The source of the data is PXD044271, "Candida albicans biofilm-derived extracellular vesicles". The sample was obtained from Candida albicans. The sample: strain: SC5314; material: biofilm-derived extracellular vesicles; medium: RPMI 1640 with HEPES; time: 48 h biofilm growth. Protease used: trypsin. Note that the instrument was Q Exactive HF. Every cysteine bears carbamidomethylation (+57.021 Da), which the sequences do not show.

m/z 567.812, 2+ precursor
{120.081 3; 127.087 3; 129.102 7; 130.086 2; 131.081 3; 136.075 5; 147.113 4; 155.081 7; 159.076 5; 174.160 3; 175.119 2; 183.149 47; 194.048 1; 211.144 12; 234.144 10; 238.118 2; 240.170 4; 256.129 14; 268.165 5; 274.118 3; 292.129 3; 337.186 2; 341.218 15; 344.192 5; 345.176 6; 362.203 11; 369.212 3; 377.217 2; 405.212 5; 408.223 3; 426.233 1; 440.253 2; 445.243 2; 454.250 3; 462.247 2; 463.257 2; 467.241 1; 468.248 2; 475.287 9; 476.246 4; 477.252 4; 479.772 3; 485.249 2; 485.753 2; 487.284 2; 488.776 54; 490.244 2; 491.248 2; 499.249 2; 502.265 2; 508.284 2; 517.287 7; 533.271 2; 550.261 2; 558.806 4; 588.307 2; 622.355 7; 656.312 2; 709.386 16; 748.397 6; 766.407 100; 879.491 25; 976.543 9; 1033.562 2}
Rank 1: TGPIGSFIQSK
Assignment confidence: 99%
Elemental formula: C51H83N13O16 | Calculated monoisotopic mass: 1133.6081 Da | Explained intensity: 89% | Taxon: Candida albicans | Measured neutral mass: 1133.609 Da | Order taken from the database: none
Ion assignments: Imm-F = 120.081, internal GP-CO = 127.087, y1-H2O+ = 129.102, y1-NH3+ = 130.086, a2+ = 131.081, y1+ = 147.113, internal GP = 155.081, b2+ = 159.076, internal PI-CO = 183.149, internal PI = 211.144, y2+ = 234.144, b3-H2O+ = 238.118, b3+ = 256.129, internal GPI = 268.165, internal GSF-H2O = 274.118, internal GSF = 292.129, a4+ = 341.218, y3-H2O+ = 344.192, y3-NH3+ = 345.176, y3+ = 362.203, b4+ = 369.212, internal IGSF = 405.212, b5-H2O+ = 408.223, b5+ = 426.233, y8++ = 440.253, y4+ = 475.287, internal SFIQ = 476.246, y9-H2O++ = 479.772, y9++ = 488.776, internal PIGSF = 502.265, y10-H2O++ = 508.284, y10++ = 517.287, precursor-H2O++ = 558.806, y5+ = 622.355, y6+ = 709.386, y7-H2O+ = 748.397, y7+ = 766.407, y8+ = 879.491, y9+ = 976.543, y10+ = 1033.562